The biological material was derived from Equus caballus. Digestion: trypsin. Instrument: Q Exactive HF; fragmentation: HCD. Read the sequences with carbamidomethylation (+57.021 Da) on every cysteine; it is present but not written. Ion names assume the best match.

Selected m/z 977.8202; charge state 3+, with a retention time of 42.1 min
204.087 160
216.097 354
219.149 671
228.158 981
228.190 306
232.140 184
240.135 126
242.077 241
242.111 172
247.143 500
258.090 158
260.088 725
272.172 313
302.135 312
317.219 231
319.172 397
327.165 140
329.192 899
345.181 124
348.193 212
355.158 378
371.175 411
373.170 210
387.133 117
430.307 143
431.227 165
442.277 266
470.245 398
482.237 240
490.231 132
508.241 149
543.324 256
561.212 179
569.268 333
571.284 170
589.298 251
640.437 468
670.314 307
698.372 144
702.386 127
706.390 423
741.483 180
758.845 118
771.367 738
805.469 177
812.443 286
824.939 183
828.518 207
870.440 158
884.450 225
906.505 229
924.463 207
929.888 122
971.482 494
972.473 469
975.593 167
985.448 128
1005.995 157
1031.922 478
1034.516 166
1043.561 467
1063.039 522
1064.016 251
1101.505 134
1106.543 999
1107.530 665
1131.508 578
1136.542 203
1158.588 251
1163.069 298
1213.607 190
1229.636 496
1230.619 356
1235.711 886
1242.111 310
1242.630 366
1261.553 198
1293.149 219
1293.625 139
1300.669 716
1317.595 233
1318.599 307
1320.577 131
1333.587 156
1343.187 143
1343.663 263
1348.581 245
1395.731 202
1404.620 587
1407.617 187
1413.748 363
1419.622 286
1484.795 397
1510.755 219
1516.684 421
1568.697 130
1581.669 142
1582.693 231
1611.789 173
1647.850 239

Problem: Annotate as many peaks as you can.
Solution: 219.149: a2; 232.140: y2; 247.143: b2; 329.192: y3; 345.181: y6-17^2; 348.193: b3; 431.227: b4-18; 442.277: y4; 543.324: y5; 571.284: y10-17^2; 589.298: b6-18; 698.372: y13-18^2; 702.386: b7-18; 706.390: y6; 805.469: y7; 906.505: y8; 924.463: y17^2; 1005.995: y18^2; 1034.516: y19^2; 1043.561: y9; 1063.039: y20^2; 1064.016: b21^2; 1106.543: y21^2; 1158.588: y10; 1163.069: y22^2; 1213.607: y23^2; 1229.636: y11; 1242.111: y24^2; 1293.149: b25-18^2; 1300.669: y12; 1343.187: y26^2; 1395.731: y13-18; 1413.748: y13; 1484.795: y14; 1647.850: y15

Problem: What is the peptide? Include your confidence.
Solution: VFTTGTLSGGYAEYALAADHTVYTLPGR (confidence 0.99)
Likely co-fragmented peptide: SVDVPCIVPECCPASCECPLCGLPR, charge 3, m/z 978.09; its peaks: 272.172: y2; 302.135: b3; 771.367: b7; 812.443: y7; 870.440: b8; 972.473: y8; 1261.553: y10; 1348.581: y11; 1419.622: y12